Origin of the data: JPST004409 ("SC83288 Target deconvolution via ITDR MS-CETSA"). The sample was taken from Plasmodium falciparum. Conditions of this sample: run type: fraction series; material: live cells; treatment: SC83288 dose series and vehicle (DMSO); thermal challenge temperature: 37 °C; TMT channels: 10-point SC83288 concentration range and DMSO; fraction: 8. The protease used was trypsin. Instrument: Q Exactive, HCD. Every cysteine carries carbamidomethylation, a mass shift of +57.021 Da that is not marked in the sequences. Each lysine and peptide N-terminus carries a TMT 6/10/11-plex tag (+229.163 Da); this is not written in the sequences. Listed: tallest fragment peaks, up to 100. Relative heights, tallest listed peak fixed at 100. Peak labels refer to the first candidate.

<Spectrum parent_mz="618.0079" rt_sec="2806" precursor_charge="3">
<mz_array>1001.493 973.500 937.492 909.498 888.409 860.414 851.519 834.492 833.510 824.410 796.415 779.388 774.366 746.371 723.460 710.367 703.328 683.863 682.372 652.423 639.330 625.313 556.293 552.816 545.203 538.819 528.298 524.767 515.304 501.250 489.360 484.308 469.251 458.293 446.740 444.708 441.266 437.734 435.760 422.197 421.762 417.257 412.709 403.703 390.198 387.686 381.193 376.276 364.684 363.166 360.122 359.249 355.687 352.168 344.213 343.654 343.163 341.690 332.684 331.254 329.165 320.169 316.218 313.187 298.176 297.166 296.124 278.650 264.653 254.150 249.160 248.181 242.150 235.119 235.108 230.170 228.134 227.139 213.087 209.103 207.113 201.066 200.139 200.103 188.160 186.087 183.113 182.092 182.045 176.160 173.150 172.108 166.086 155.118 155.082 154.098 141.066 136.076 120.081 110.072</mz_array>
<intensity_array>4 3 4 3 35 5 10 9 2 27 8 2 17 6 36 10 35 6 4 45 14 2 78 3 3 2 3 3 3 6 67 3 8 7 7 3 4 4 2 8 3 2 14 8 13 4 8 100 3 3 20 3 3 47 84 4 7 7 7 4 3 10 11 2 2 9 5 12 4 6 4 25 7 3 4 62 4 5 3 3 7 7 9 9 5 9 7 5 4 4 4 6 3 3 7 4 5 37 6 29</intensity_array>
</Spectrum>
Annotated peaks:
376.276 y(1) +K
489.360 y(2) +L
652.423 y(3) +Y
723.460 y(4) +A
851.519 y(5) +Q
344.213 b(1) +N
441.266 b(2) +P
556.293 b(3) +D
703.328 b(4) +M(+15.99)
774.366 b(5) +A
888.409 b(6) +N
1001.493 b(7) +I
359.249 y(1)-NH3
834.492 y(5)-NH3
639.330 b(4)-CH4SO
710.367 b(5)-CH4SO
824.410 b(6)-CH4SO
937.492 b(7)-CH4SO
316.218 a(1)
528.298 a(3)
746.371 a(5)
860.414 a(6)
973.500 a(7)
172.108 internal-QA-CO
186.087 internal-AN
200.103 internal-QA
200.139 internal-NI-CO
207.113 internal-AY-CO
213.087 internal-PD
228.134 internal-NI
235.108 internal-AY
242.150 internal-IQ
313.187 internal-IQA
360.122 internal-PDM(+15.99)
363.166 internal-QAY
545.203 internal-PDM(+15.99)AN
136.076 imm(Y)
230.170 cleaved tag
Rank 1: NPDM(+15.99)ANIQAYLK
P(correct): 99%
Modifications: oxidation on M4 | Mass error: +2.8 ppm | Backbone bonds with an ion: 11 of 11 | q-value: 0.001 | Neutral mass: 1851.002 Da